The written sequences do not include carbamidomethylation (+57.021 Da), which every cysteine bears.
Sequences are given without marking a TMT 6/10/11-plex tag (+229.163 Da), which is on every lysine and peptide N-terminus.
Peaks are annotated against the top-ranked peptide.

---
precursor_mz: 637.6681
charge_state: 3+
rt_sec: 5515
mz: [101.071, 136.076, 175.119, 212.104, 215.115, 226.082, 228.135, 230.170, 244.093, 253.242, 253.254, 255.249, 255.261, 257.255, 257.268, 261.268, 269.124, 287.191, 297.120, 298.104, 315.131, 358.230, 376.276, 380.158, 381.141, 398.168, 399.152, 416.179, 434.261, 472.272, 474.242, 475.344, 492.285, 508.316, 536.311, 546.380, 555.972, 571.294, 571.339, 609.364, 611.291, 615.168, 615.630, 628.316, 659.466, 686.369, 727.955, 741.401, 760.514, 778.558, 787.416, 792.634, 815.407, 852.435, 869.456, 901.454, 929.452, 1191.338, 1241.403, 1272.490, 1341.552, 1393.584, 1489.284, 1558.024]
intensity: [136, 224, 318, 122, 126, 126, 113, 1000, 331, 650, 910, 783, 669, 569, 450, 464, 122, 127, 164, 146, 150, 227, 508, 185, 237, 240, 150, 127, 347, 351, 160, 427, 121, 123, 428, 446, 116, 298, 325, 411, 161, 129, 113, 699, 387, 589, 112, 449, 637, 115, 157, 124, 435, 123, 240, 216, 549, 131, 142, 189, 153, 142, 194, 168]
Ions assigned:
y1: 175.119
y6: 474.242
y7: 571.294
y8: 628.316
y9: 741.401
y10: 869.456
b1: 358.230
b2: 472.272
b3: 571.339
b4: 686.369
b5: 815.407
b6: 929.452
y2-17: 215.115
y8-17: 611.291
y10-17: 852.435
a5: 787.416
a6: 901.454
int GPG: 212.104
int GPGG: 269.124
immonium Q: 101.071
whole tag: 230.170
Candidate: QNVDENIQLGPGGGAGR, probability 0.99
Mods: only the fixed ones; Formula: C76[13C]4H132N25[15N]O28; Measured neutral mass: 1909.982 Da; Stretches of unproven order: G12-G16

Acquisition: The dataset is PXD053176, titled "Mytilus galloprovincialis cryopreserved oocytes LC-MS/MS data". The material is from Mytilus galloprovincialis. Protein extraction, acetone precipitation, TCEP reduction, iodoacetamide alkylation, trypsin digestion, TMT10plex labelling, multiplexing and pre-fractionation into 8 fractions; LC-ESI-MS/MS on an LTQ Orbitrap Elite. Recorded for this sample: material: oocytes; multiplexed conditions: seawater control, DMSO 1.5 M, ethylene glycol 1.5 M, each cryoprotectant with flash freezing or monitored slow freezing; fraction: 2. The proteins had been digested by trypsin. Instrument of acquisition: LTQ Orbitrap Elite.